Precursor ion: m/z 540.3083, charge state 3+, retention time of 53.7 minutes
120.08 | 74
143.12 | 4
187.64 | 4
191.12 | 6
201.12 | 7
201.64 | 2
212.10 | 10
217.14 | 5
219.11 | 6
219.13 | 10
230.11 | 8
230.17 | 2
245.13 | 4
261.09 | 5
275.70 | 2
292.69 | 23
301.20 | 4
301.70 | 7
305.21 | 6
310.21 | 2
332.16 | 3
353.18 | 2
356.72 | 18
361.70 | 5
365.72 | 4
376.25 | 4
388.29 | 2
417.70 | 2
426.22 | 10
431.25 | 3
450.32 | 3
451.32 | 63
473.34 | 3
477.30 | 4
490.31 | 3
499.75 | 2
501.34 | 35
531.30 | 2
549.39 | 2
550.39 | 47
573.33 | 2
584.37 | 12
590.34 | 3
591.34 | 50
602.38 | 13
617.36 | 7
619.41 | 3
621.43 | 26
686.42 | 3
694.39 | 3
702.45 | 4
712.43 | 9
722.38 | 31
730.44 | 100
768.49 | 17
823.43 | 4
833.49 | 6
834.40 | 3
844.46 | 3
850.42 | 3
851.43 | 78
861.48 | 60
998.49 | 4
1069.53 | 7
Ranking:
1. (+304.21)-ATNMEFAVK(+304.21), secure
Error: -0.9 ppm
Share of listed intensity explained: 52%
Bond coverage: 8 of 8
Identified fragments:
851.43	b5
120.08	immonium F
451.32	y1
591.34	b3
550.39	y2
722.38	b4
621.43	y3
768.49	y4
1069.53	b7
305.21	cleaved tag
219.11	int. FA
191.12	int. FA-CO
261.09	int. ME
998.49	b6
376.25	b1
823.43	a5
477.30	b2
694.39	a4
834.40	b5-NH3
275.70	y2²⁺
573.33	b3-H2O

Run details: This one is from Mus musculus. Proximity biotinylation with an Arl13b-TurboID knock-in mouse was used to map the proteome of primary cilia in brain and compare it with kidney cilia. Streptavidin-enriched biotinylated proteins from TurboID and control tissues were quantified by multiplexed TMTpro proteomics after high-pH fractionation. Recorded for this sample: extract: streptavidin-enriched biotinylated proteins; fraction: fraction 7. Cleaved with trypsin. Ion dissociation was performed by HCD.